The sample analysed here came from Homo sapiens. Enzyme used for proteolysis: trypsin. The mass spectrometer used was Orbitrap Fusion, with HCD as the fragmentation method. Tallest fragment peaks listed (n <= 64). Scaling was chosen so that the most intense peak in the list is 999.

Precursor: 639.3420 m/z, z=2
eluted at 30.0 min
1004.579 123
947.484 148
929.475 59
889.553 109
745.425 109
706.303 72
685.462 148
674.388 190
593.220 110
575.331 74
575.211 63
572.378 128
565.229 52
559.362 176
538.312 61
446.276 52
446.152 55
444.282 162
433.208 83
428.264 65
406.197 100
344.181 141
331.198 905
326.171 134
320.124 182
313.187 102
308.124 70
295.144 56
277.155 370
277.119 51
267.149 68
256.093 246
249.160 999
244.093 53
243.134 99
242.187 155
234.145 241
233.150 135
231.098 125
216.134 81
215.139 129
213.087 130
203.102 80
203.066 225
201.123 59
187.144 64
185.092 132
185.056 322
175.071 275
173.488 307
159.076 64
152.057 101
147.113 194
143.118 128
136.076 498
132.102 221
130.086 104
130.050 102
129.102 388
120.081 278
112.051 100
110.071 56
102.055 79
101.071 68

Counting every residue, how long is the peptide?
Length: 12 residues.

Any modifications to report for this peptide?
No, nothing to report.

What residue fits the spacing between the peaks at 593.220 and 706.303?
The distance between the peaks is 113.083, which fits the residue mass of leucine or isoleucine (L/I), 113.084.

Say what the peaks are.
y1 147.113, y2 234.145, y3 331.198, y4 444.282, y5 572.378, y6 685.462, y8 889.553, y9 1004.579, y10(2+) 538.312, b2 203.066, b5 446.152, b6 593.220, b7 706.303, b9 947.484, y1-H2O 129.102, y1-NH3 130.086, y2-H2O 216.134, y3-H2O 313.187, b2-H2O 185.056, b3-H2O 256.093, b6-H2O 575.211, b9-H2O 929.475, a2 175.071, a6 565.229, internal SA 159.076, internal PS 185.092, internal LK 242.187, internal ADG 244.093, internal DGF 320.124, internal DGFL 433.208, internal GFLK 446.276, imm(F) 120.081

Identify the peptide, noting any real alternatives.
DSADGFLKIPSK
Conf.: 99%

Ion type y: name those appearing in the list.
y1, y2, y3, y4, y5, y6, y8, y9 and y10.